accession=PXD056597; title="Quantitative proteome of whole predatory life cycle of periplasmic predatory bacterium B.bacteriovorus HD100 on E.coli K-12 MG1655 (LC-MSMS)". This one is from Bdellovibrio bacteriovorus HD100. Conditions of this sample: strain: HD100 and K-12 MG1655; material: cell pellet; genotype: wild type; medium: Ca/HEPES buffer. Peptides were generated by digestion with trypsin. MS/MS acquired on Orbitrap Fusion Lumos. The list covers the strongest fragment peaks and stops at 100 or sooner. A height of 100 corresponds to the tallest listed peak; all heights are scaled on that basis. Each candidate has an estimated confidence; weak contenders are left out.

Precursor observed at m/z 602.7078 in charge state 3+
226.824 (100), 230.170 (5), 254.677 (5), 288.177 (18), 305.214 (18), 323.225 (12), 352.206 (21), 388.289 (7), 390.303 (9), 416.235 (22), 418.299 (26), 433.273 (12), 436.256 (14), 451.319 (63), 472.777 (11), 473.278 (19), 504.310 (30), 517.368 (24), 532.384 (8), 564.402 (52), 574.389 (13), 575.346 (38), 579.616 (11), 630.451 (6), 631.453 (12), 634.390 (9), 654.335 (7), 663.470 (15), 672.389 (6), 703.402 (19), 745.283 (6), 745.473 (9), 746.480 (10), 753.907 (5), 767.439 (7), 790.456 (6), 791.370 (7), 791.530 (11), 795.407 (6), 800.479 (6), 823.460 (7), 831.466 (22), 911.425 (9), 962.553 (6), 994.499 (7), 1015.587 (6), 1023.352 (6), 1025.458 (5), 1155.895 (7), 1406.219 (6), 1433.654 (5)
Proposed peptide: [+304.2071]-QAAQQLAQVLK[+304.2071]
Confidence: 0.99
Calculated monoisotopic mass: 1805.1020 Da
Precursor error: -0.2 ppm
Intensity explained: 37%
Backbone bonds with an ion: 9 of 10
Neutral mass: 1805.102 Da
Residues whose order the peaks leave open: L6-A7
Peak identities: 305.214 -> whole tag, 433.273 -> b1, 451.319 -> y1, 504.310 -> b2, 564.402 -> y2, 575.346 -> b3, 663.470 -> y3, 703.402 -> b4, 791.530 -> y4, 831.466 -> b5, 1015.587 -> b7